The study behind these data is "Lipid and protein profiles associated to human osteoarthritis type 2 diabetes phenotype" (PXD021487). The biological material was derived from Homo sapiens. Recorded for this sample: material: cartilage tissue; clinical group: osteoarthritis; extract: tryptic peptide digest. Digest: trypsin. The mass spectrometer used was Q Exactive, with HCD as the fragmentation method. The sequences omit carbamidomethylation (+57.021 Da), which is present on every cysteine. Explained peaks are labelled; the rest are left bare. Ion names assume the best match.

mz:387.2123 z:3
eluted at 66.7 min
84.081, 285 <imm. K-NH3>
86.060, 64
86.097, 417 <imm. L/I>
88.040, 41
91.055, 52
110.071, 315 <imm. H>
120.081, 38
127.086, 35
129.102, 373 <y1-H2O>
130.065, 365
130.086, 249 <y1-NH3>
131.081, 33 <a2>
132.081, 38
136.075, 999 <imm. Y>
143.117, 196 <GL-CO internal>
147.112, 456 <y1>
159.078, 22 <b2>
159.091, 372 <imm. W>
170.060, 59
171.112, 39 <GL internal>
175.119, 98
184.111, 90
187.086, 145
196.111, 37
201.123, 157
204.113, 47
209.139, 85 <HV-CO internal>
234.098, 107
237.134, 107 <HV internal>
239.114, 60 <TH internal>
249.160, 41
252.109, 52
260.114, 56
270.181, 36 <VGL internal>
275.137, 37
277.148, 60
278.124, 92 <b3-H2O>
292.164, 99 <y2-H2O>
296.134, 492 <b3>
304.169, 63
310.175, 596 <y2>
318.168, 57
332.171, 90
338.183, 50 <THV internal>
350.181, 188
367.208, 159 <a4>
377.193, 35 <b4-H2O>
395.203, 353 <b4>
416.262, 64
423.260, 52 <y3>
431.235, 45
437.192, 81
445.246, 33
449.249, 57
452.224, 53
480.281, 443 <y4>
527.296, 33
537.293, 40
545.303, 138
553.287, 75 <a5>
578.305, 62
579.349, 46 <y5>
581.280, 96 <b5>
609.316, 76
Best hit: GTHVWVGLYK
Match confidence: near certain
Close rivals: nothing close
Modified residues: none | Intensity explained: 71% | Bond coverage: 8 of 9 | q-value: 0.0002 | Protein's organism: Homo sapiens | Neutral mass: 1158.615 Da